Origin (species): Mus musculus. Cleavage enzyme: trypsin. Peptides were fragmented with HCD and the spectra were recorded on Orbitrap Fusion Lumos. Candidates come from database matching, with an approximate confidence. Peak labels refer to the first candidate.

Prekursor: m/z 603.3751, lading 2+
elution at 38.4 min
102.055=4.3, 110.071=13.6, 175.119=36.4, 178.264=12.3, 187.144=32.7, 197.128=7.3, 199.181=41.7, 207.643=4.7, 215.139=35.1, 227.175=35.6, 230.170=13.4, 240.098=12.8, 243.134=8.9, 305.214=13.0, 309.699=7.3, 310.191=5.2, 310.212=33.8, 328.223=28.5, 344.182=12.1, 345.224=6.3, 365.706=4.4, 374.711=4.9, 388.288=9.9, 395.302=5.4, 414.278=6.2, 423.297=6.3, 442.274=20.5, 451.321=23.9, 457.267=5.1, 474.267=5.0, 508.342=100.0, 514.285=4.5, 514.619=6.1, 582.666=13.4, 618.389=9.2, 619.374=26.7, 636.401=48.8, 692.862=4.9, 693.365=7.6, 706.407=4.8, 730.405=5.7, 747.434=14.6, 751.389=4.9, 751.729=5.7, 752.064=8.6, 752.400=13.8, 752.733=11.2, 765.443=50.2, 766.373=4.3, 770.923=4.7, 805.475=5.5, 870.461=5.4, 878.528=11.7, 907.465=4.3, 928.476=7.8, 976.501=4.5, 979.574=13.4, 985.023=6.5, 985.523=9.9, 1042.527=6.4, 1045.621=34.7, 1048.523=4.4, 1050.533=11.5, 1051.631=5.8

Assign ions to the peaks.
451.321 (y1 +K(+304.21)), 508.342 (y2 +G), 636.401 (y3 +Q), 765.443 (y4 +E), 878.528 (y5 +L), 979.574 (y6 +T), 227.175 (b2 +LI), 328.223 (b3 +T), 618.389 (y3-H2O), 619.374 (y3-NH3), 747.434 (y4-H2O), 374.711 (y4-NH3²⁺), 310.212 (b3-H2O), 423.297 (b4-H2O), 199.181 (a2), 187.144 (internal IT-CO), 197.128 (internal IT-H2O), 215.139 (internal IT), 243.134 (internal LE), 344.182 (internal TLE), 457.267 (internal ITLE), 102.055 (immonium E), 305.214 (whole tag)

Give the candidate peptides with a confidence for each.
LITLEQGK(+304.21) 0.99

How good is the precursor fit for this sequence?
Error +0.4 ppm vs. calculated m/z 603.3749.

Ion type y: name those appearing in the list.
y1, y2, y3, y4, y5 and y6.

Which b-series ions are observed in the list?
b2 and b3.

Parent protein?
Methylmalonate-semialdehyde/malonate-semialdehyde dehydrogenase [acylating], mitochondrial (Aldh6a1, Q9EQ20), residues 122 to 129.